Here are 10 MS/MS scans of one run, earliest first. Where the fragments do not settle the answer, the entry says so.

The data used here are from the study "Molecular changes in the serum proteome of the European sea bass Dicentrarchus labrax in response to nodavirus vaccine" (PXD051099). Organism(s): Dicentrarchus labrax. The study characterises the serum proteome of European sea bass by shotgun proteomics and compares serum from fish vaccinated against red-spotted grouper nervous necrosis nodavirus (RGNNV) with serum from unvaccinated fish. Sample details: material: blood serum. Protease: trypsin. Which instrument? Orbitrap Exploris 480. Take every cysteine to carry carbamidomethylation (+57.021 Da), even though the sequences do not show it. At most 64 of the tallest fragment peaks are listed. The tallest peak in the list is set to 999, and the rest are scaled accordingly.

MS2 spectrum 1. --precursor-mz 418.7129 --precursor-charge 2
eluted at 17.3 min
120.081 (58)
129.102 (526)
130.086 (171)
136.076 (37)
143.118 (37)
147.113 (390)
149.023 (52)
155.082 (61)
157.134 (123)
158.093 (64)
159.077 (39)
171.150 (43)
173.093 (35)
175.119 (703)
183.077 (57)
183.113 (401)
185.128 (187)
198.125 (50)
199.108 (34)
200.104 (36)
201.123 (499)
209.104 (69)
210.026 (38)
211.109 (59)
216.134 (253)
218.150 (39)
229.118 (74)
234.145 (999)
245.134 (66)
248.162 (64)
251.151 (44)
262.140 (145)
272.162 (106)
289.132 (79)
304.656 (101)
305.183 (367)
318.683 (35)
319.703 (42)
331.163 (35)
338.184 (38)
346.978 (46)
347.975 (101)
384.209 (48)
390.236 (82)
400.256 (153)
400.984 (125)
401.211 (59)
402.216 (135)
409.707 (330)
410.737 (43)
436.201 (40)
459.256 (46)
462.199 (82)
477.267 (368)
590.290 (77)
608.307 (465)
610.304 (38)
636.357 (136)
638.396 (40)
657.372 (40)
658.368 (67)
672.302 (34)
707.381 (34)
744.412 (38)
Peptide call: EVMSKDK
Est. probability: 99%
Error: +0.3 ppm | Protein match: NTR domain-containing protein (A0A8C4F0G1)
Fragment matches:
y1-H2O 129.102
y1-NH3 130.086
y1 147.113
a2 201.123
b2-H2O 211.109
b2 229.118
y2 262.140
y5^2+ 304.656
internal-SKD 331.163
y3 390.236
precursor-H2O^2+ 409.707
y4-H2O 459.256
internal-MSKD 462.199
y4 477.267
y5 608.307
b6-H2O 672.302
y6 707.381

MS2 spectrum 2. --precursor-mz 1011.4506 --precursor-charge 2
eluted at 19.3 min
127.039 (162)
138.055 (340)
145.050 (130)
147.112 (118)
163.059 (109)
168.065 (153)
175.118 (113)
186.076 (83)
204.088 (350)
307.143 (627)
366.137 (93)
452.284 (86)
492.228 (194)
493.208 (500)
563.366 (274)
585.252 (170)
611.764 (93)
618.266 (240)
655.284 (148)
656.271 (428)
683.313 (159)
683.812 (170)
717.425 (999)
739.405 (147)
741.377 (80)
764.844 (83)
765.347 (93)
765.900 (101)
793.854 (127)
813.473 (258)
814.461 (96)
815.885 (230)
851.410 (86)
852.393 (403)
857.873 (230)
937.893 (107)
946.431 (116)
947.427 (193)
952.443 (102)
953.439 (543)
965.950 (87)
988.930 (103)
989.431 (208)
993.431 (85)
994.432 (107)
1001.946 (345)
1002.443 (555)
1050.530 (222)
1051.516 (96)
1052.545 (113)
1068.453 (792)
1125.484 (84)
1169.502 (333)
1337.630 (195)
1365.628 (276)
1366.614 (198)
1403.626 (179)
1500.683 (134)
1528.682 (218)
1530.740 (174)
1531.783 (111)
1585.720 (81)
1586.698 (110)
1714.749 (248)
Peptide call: TCEARPTHDTPVYGQ(deam)CK selected as M+1
Est. probability: 90%
Protein match: Cystatin fetuin-B-type domain-containing protein (A0A8P4G3X5)
Fragment matches:
y1 147.112
y2 307.143
y4 493.208
b10^2+ 585.252
b5 618.266
y5 656.271
b12^2+ 683.313
b12^2+ isotope 683.812
b13^2+ 764.844
b13^2+ isotope 765.347
y14^2+ 815.885
y7 852.393
b15^2+ 857.873
b16^2+ 937.893
precursor-H2O^2+ 1001.946
precursor-NH3^2+ 1002.443
b9 1068.453
b10 1169.502
a12 1337.630
b12 1365.628
y12 1403.626
a13 1500.683
b13 1528.682
b14 1585.720
b15 1714.749

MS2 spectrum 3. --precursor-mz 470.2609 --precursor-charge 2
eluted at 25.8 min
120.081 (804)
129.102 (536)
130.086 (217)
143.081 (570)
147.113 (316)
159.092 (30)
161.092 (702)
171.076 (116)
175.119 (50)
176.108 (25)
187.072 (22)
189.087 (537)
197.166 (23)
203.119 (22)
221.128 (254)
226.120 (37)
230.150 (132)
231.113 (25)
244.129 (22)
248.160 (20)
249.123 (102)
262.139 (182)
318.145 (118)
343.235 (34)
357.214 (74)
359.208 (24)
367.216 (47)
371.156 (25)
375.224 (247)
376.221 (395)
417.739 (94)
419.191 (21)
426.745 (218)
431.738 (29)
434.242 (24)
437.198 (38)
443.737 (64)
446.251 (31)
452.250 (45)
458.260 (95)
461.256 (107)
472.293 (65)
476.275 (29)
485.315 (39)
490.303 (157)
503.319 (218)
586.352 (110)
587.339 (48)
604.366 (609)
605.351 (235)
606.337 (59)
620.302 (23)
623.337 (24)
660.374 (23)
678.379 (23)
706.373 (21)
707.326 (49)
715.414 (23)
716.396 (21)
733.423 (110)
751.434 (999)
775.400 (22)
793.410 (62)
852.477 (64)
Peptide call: STFTKLDK
Est. probability: 99%
Error: -0.1 ppm
Fragment matches:
immonium F 120.081
y1-H2O 129.102
y1-NH3 130.086
y1 147.113
a2 161.092
b2-H2O 171.076
b2 189.087
internal-TF-CO 221.128
internal-TK 230.150
internal-TF-H2O 231.113
y2-H2O 244.129
internal-TF 249.123
y2 262.139
b3-H2O 318.145
internal-TKL 343.235
y3-H2O 357.214
y6-H2O^2+ 367.216
y3 375.224
y6^2+ 376.221
y7-H2O^2+ 417.739
b4-H2O 419.191
y7^2+ 426.745
internal-TKLD 458.260
precursor-H2O^2+ 461.256
internal-FTKL 490.303
y4 503.319
y5-H2O 586.352
y5-NH3 587.339
y5 604.366
b6-H2O 660.374
b6 678.379
y6-H2O 733.423
y6 751.434
b7-H2O 775.400
b7 793.410
y7 852.477

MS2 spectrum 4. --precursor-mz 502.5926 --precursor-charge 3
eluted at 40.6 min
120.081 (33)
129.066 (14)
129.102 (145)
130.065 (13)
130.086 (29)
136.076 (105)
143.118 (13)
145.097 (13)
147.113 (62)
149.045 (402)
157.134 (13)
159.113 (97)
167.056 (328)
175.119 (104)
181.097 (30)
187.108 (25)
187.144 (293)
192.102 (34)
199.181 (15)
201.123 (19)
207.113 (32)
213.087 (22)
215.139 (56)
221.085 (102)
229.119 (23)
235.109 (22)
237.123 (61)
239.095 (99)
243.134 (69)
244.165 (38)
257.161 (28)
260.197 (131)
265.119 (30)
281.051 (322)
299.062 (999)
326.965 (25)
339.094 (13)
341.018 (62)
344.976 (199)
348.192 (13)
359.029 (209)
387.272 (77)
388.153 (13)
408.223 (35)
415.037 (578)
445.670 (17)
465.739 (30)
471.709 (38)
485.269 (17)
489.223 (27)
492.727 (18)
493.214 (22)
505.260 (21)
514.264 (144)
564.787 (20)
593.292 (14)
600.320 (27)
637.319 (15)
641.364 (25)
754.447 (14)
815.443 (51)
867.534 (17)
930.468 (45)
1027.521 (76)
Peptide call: TLYTPN(deam)SKVYYR
Est. probability: 90%
Error: -0.1 ppm | Protein match: Complement component c3-1 (C3, F8R8R0)
Fragment matches:
immonium Y 136.076
y1 175.119
a2 187.144
b2 215.139
y6^2+ 408.223
y7^2+ 465.739
y8-H2O^2+ 505.260
y8^2+ 514.264
y9^2+ 564.787
y4 600.320
y10-H2O^2+ 637.319
y6 815.443
y7 930.468
y8 1027.521

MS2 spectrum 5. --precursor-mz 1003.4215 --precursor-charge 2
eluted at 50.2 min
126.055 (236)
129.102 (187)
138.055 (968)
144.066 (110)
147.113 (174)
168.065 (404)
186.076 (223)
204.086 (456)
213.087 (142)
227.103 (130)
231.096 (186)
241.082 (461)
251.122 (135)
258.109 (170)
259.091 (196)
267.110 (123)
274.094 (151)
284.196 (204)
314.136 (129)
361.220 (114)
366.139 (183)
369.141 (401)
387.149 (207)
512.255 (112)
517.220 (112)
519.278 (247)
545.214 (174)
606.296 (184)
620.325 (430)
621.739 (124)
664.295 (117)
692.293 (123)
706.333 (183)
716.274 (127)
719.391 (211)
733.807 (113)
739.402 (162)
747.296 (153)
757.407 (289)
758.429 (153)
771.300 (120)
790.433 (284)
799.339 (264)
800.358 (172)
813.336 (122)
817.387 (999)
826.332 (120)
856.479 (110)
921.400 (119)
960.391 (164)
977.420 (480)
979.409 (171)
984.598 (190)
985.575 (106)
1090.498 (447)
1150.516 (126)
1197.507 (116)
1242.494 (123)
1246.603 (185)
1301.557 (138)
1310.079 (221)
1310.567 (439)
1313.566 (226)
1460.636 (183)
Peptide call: FMEHFYCFHGHMFSK selected as M+1
Est. probability: 80%
Not ruled out: anything else (20%)
Fragment matches:
y1-H2O 129.102
y1 147.113
a2 251.122
y4 512.255
a4 517.220
b4 545.214
b5 692.293
y6 706.333
b11^2+ 747.296
y12^2+ 799.339
y10 1313.566
y11 1460.636

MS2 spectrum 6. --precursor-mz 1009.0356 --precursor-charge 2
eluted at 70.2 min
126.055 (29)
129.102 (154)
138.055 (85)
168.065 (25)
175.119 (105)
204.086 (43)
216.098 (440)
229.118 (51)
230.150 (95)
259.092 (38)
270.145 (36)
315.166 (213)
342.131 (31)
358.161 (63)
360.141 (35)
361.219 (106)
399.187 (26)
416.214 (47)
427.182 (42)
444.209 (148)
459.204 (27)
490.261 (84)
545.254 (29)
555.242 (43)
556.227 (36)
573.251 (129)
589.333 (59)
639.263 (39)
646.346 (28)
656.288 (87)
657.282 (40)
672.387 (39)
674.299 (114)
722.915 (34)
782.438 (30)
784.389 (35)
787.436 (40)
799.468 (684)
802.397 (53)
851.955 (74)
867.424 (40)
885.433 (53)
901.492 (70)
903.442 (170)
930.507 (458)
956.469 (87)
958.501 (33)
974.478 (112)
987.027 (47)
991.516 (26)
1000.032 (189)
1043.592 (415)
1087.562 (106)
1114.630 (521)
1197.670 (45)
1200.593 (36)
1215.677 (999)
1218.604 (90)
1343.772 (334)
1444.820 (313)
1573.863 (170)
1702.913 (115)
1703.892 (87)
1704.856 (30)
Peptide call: TNVEETKTALMPIVESVR
Est. probability: 99%
Error: +0.3 ppm | Protein match: Apolipoprotein A-I (LOC127362115, A0A8P4GDQ8)
Fragment matches:
y1 175.119
b2 216.098
internal-VE 229.118
internal-TK 230.150
internal-EE 259.092
b3 315.166
internal-EET-H2O 342.131
internal-VEE 358.161
internal-EET 360.141
y3 361.219
a4 416.214
b4-NH3 427.182
b4 444.209
y4 490.261
a5 545.254
b5-H2O 555.242
b5-NH3 556.227
b5 573.251
y5 589.333
b6-H2O 656.288
y12^2+ 672.387
b6 674.299
y13^2+ 722.915
y7-NH3 782.438
b7-H2O 784.389
y14^2+ 787.436
y7 799.468
b7 802.397
y15^2+ 851.955
b8-H2O 885.433
y16^2+ 901.492
b8 903.442
y8 930.507
b9-H2O 956.469
b9 974.478
precursor-H2O^2+ 1000.032
y9 1043.592
b10 1087.562
y10 1114.630
y11-H2O 1197.670
b11-H2O 1200.593
y11 1215.677
b11 1218.604
y12 1343.772
y13 1444.820
y14 1573.863
y15 1702.913

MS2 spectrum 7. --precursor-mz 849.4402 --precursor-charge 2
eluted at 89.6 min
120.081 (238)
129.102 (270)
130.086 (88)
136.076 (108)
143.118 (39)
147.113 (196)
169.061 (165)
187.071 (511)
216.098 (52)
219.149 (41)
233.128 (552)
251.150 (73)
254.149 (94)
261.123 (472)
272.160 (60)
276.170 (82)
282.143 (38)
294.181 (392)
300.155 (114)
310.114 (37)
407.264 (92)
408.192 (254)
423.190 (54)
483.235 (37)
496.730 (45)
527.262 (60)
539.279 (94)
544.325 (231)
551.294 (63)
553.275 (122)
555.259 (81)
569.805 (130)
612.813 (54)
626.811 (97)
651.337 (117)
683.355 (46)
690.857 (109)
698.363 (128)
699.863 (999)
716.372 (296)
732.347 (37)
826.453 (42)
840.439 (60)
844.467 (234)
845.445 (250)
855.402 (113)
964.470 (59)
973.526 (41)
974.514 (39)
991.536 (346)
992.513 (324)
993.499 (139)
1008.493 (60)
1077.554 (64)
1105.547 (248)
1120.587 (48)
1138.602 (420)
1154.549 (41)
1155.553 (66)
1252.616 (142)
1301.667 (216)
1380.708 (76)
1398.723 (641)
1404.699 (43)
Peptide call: EGIPYFFKGDHLFK
Est. probability: 99%
Error: +2.7 ppm
Fragment matches:
immonium F 120.081
y1-H2O 129.102
y1-NH3 130.086
immonium Y 136.076
y1 147.113
b2-H2O 169.061
b2 187.071
internal-PY-CO 233.128
internal-HL 251.150
internal-PY 261.123
a3 272.160
y2-H2O 276.170
b3-H2O 282.143
y2 294.181
b3 300.155
internal-GDH 310.114
y3 407.264
internal-PYF 408.192
y4 544.325
internal-PYFF 555.259
y9^2+ 569.805
y10^2+ 651.337
internal-PYFFK 683.355
y11-H2O^2+ 690.857
y6-H2O 698.363
y11^2+ 699.863
y6 716.372
y7-H2O 826.453
precursor-H2O^2+ 840.439
y7 844.467
y8-H2O 973.526
y8-NH3 974.514
y8 991.536
y9-H2O 1120.587
y9 1138.602
b10 1154.549
y10 1301.667
y11-H2O 1380.708
y11 1398.723
b12 1404.699

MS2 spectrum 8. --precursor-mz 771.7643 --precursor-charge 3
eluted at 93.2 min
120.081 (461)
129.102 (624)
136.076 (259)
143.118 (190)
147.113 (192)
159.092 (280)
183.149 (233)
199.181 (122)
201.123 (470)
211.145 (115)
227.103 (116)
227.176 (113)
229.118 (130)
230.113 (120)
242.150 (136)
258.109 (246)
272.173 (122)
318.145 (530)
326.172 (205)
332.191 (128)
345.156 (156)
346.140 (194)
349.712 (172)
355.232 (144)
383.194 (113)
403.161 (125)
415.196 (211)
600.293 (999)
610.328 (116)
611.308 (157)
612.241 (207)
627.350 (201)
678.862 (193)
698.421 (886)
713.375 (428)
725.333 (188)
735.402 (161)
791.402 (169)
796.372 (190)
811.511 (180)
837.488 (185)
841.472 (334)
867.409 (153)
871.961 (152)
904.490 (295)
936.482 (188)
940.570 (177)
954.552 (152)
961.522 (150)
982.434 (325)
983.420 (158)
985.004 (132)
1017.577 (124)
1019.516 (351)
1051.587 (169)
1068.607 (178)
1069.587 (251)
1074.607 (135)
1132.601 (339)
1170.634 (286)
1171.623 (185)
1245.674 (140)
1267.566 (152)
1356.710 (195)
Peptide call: DIPINHSLELIQELPVQNLK
Est. probability: 90%
Error: -1.3 ppm
Fragment matches:
y1-H2O 129.102
y1 147.113
a2 201.123
b2 229.118
b3 326.172
y6^2+ 349.712
internal-LIQ 355.232
b12-NH3^2+ 678.862
y6 698.421
y7 811.511
b17-H2O^2+ 961.522
b9 1019.516
y9-NH3 1051.587
y9 1068.607
b10 1132.601
b11 1245.674
b12-NH3 1356.710

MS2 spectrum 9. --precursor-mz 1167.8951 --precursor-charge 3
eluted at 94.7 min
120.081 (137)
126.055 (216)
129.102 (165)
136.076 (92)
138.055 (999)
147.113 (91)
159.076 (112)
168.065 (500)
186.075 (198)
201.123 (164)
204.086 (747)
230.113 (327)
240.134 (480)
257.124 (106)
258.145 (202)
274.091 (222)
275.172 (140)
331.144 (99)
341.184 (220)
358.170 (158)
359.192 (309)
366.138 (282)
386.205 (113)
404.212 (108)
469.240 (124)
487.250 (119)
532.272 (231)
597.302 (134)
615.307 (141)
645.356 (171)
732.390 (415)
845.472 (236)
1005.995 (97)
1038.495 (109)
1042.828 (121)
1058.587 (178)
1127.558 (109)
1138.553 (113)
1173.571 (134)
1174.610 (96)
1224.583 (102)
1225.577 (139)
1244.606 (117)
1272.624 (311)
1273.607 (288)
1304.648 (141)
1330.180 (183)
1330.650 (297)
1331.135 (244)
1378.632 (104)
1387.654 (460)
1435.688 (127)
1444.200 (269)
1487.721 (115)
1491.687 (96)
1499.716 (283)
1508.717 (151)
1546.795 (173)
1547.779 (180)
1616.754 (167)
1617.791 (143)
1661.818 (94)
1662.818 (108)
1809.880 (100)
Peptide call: ASVTQQLDN(deam)GFSLETTFDNKMDNVLSLQEQK
Est. probability: 90%
Error: +0.5 ppm | Protein match: Vitellogenin domain-containing protein (apobb.1, A0A8C4GX89)
Fragment matches:
immonium F 120.081
y1-H2O 129.102
y1 147.113
b2 159.076
internal-VT 201.123
internal-TQ 230.113
b3-H2O 240.134
internal-QQ 257.124
b3 258.145
y2 275.172
b4-H2O 341.184
internal-TQQ 358.170
b4 359.192
y3-H2O 386.205
y3 404.212
b5-H2O 469.240
b5 487.250
y4 532.272
b6-H2O 597.302
b6 615.307
y5 645.356
y6 732.390
y7 845.472
y17^2+ 1005.995
y9 1058.587
y22^2+ 1272.624
y11 1304.648
y24-H2O^2+ 1378.632
y24^2+ 1387.654
y25-NH3^2+ 1435.688
y25^2+ 1444.200
b14 1491.687
y26-NH3^2+ 1499.716
y13 1546.795
y14 1661.818
y14 isotope 1662.818

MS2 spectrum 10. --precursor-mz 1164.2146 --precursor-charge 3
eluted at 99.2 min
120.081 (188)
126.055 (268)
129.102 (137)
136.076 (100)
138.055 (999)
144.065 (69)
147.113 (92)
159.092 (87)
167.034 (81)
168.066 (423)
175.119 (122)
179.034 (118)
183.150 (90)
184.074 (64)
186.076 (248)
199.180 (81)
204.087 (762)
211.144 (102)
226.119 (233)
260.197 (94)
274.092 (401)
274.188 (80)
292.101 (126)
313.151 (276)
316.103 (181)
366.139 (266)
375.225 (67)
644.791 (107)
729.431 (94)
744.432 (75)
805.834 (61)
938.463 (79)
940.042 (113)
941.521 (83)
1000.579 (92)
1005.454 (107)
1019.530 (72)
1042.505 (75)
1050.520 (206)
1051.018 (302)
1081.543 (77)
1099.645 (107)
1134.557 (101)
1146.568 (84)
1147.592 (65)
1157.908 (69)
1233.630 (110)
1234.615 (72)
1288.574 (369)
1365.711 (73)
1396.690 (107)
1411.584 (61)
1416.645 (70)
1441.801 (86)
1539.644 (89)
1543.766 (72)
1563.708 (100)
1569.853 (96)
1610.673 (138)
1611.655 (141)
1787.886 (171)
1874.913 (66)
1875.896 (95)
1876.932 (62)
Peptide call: EQVSPLENAISGNSMGSLIFQPWGCGEQN(deam)LAR
Est. probability: 35%
Not ruled out: EQVSPLENAISGNSMGSLIFQPWGCGEQ(deam)NLAR (20%); anything else (45%)
The site of the modification is ambiguous.
Fragment matches, assuming the first:
immonium F 120.081
immonium W 159.092
y1 175.119
y11^2+ 644.791
y9 1005.454
b10 1081.543
y11 1288.574
y12 1416.645
y13 1563.708
y16 1876.932